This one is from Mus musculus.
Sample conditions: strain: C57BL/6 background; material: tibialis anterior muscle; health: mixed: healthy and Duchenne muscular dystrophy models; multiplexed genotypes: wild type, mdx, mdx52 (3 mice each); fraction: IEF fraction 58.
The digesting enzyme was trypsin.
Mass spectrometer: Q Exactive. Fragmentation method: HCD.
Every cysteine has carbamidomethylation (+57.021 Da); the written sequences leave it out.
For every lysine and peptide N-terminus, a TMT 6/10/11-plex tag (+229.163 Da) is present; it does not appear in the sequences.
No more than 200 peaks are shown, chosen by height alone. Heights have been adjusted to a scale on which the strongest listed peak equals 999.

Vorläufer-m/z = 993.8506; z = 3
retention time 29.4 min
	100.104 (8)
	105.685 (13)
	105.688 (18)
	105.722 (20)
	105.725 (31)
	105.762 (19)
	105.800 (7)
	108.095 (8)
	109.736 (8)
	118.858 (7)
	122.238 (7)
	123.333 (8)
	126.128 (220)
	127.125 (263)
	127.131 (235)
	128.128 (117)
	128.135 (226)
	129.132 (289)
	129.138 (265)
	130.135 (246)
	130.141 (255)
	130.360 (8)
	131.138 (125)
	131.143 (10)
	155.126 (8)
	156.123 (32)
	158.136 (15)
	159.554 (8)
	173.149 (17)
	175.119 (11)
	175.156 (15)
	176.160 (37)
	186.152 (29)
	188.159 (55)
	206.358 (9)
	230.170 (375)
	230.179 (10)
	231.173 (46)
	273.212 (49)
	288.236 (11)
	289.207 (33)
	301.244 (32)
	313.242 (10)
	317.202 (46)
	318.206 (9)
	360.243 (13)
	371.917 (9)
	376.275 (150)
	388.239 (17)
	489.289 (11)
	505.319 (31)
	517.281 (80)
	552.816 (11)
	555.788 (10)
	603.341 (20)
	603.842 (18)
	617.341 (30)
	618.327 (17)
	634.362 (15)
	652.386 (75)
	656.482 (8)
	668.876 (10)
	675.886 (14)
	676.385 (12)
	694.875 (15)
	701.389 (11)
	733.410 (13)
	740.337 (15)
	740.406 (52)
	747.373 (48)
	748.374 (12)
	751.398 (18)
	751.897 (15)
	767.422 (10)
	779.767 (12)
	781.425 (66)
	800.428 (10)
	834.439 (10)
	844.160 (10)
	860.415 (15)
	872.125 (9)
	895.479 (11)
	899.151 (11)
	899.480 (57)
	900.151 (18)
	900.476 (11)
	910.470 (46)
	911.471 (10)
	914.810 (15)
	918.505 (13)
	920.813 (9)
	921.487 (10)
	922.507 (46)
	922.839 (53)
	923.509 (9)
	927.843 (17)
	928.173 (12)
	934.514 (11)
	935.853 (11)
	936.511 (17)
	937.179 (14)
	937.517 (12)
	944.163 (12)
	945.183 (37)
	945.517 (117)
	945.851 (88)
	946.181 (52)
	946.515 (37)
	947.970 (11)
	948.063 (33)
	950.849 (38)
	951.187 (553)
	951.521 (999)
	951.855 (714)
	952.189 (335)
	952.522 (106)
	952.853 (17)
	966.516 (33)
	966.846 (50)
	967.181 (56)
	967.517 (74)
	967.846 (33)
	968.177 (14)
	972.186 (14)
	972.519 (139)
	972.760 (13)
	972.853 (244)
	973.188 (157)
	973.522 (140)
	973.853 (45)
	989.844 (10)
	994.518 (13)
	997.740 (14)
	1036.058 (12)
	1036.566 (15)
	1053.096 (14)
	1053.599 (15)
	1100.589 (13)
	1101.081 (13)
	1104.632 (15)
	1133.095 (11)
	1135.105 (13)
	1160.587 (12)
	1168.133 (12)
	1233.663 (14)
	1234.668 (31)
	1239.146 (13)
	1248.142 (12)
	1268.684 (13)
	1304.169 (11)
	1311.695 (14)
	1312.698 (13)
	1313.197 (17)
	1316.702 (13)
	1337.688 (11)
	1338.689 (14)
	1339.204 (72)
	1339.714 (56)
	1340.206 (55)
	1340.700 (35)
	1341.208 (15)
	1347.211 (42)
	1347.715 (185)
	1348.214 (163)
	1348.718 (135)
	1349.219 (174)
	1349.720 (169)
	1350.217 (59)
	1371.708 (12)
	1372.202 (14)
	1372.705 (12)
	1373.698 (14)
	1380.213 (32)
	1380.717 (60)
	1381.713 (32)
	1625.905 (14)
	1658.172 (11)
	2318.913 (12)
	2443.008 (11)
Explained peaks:
mz,ion
376.28,y1
505.32,y2
652.39,y3
781.43,y4
910.47,y5
634.36,y6++
800.43,y9++
317.20,b1
388.24,b2
517.28,b3
618.33,b4
747.37,b5
1104.63,b6
552.82,b6++
1233.66,b7
617.34,b7++
1380.72,b8
1316.70,b8-CH4SO
289.21,a1
360.24,a2
489.29,a3
972.52,precursor-CH4SO+++
230.17,intact tag
126.13,reporter
127.13,reporter
127.13,reporter
128.13,reporter
128.14,reporter
129.13,reporter
129.14,reporter
130.14,reporter
130.14,reporter
131.14,reporter
131.14,reporter
231.17,intact tag M+1
318.21,b1 M+1
748.37,b5 M+1
911.47,y5 M+1
972.85,precursor-CH4SO+++ M+1
973.19,precursor-CH4SO+++ M+2
973.52,precursor-CH4SO+++ M+3
1381.71,b8 M+1
Top hit: SAETEKEM[Oxidation]ANM[Oxidation]KEEFEK
How sure: firm, 99%
Monoisotopic mass: 2978.5388 Da
Precursor mass error: -3.0 ppm
Share of listed intensity explained: 40%
Backbone bonds with an ion: 14 of 16
Species: Mus musculus